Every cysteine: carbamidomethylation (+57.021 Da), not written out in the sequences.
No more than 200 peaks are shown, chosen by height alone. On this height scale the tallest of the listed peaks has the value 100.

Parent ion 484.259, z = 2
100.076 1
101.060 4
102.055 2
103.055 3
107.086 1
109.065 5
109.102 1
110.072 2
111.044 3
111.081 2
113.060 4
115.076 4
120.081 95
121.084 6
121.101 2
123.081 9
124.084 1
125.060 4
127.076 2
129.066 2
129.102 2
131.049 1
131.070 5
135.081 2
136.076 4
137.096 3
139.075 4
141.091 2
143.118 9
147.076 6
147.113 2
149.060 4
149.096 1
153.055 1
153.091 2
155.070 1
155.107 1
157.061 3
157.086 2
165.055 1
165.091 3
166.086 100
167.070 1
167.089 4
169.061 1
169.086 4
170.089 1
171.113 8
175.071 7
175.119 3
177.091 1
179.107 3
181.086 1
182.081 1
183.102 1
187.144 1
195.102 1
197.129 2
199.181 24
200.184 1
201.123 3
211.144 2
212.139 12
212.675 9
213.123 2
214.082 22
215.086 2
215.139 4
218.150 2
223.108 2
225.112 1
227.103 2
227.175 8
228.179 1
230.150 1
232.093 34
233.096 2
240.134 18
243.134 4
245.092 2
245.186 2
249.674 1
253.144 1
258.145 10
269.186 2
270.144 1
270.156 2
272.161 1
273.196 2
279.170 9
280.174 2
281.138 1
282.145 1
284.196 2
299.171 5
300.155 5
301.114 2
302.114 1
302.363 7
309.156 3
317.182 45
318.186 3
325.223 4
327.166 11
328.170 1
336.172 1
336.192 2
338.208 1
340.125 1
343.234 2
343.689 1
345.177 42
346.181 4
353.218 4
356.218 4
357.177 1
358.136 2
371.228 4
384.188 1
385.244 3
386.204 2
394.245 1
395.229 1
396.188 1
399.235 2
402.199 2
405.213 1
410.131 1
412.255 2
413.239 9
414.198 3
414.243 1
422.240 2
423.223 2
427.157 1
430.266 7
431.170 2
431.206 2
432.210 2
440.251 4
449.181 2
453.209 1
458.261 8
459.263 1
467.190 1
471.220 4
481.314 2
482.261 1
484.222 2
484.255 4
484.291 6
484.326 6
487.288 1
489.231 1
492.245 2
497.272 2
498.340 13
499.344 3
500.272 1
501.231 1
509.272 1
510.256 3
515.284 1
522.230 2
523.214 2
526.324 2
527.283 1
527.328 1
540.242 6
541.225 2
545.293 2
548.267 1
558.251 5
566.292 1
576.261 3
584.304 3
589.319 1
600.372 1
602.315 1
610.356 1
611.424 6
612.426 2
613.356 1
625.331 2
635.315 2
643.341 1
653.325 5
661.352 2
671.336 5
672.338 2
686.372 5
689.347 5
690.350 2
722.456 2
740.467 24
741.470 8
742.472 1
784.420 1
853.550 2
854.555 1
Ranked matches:
  SSGLISSGLF	0.99
PTMs: none
Monoisotopic mass: 966.5022 Da
Explained intensity: 58%
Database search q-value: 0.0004
Neutral mass: 966.503 Da
Residues whose order the peaks leave open: none
Matched peaks: 120.081 imm(F), 121.084 imm(F)+i, 143.118 int. GL-CO, 147.076 a2, 157.061 b2-H2O, 166.086 y1, 167.089 y1+i, 171.113 int. GL, 175.071 b2, 199.181 int. LI-CO, 200.184 int. LI-CO+i, 201.123 int. IS, 214.082 b3-H2O, 215.086 b3-H2O+i, 227.175 int. LI, 228.179 int. LI+i, 232.093 b3, 233.096 b3+i, 240.134 int. SGL-H2O, 258.145 int. SGL, 279.170 y2, 280.174 y2+i, 284.196 int. GLI, 317.182 a4, 318.186 a4+i, 327.166 b4-H2O, 328.170 b4-H2O+i, 336.192 y3, 345.177 b4, 346.181 b4+i, 371.228 int. SGLI, 405.213 y4-H2O, 423.223 y4, 430.266 a5, 440.251 b5-H2O, 458.261 b5, 459.263 b5+i, 492.245 y5-H2O, 510.256 y5, 527.283 b6-H2O, 545.293 b6, 661.352 a8, 671.336 b8-H2O, 672.338 b8-H2O+i, 689.347 b8, 690.350 b8+i, 784.420 b9-H2O

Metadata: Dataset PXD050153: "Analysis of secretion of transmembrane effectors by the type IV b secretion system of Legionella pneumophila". The material is from Legionella pneumophila. Enzyme: trypsin. The spectra come from Q Exactive, and fragmentation was by HCD.